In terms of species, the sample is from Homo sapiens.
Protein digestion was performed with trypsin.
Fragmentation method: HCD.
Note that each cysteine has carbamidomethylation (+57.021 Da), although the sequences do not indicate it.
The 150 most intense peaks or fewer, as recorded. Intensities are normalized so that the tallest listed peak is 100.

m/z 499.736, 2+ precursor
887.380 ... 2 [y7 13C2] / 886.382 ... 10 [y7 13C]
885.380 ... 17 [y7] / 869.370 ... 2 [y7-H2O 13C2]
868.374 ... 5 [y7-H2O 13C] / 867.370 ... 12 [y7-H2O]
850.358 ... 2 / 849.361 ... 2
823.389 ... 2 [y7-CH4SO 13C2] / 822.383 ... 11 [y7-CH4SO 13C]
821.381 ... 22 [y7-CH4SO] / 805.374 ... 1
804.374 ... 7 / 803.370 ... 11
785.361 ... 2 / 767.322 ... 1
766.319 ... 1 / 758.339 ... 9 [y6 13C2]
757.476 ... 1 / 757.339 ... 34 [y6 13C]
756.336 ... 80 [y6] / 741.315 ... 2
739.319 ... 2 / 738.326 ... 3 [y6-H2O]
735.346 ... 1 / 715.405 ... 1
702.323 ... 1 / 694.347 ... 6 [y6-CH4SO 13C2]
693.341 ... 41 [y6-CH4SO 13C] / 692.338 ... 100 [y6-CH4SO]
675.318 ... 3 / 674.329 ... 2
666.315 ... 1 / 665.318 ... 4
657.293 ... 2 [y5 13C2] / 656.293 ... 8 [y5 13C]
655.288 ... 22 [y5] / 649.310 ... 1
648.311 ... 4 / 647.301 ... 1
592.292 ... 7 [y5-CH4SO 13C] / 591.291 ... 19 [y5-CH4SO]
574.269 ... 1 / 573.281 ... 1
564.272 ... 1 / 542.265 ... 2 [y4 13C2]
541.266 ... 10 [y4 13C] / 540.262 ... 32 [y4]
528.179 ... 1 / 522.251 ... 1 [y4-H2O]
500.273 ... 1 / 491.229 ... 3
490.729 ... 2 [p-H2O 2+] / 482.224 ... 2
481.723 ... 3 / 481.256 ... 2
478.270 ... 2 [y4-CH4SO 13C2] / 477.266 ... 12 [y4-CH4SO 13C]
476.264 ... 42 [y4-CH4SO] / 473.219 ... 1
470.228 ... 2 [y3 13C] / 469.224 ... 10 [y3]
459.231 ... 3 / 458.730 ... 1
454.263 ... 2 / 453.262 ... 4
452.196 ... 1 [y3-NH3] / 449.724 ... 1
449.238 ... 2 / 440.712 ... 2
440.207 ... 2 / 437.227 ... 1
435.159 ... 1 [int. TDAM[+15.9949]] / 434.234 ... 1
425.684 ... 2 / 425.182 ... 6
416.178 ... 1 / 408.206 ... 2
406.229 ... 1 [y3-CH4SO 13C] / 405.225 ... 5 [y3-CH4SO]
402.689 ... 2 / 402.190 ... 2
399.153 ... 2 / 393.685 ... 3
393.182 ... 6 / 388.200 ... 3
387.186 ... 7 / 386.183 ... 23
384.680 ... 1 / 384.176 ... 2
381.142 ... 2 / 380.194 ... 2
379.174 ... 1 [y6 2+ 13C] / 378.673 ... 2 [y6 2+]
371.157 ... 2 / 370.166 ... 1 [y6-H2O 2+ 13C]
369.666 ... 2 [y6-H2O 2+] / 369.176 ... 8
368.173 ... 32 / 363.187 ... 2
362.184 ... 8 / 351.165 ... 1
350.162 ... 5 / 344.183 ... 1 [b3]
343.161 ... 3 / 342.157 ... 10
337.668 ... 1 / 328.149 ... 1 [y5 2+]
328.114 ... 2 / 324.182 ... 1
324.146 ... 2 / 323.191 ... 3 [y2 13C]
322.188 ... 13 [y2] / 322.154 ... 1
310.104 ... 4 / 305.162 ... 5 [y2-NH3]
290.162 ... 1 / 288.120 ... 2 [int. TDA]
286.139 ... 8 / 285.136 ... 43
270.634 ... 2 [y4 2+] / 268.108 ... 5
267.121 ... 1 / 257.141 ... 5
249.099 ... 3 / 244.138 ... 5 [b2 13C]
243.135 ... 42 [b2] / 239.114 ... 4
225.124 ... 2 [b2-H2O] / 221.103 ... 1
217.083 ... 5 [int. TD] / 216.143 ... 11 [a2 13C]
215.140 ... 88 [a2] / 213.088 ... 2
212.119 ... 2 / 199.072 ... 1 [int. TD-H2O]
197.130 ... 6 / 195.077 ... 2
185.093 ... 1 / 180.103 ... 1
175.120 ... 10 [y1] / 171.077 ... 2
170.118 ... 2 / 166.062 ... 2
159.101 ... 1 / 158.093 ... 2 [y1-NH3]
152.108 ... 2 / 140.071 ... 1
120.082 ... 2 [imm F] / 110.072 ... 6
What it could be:
#1 LETDAM[+15.9949]FR	0.99
Modifications: oxidation on M6 | Molecular formula: C42H67N11O15S | Theoretical neutral mass: 997.4539 Da | Bond coverage: 7 of 7 | Observed mass: 997.457 Da | Order taken from the database: none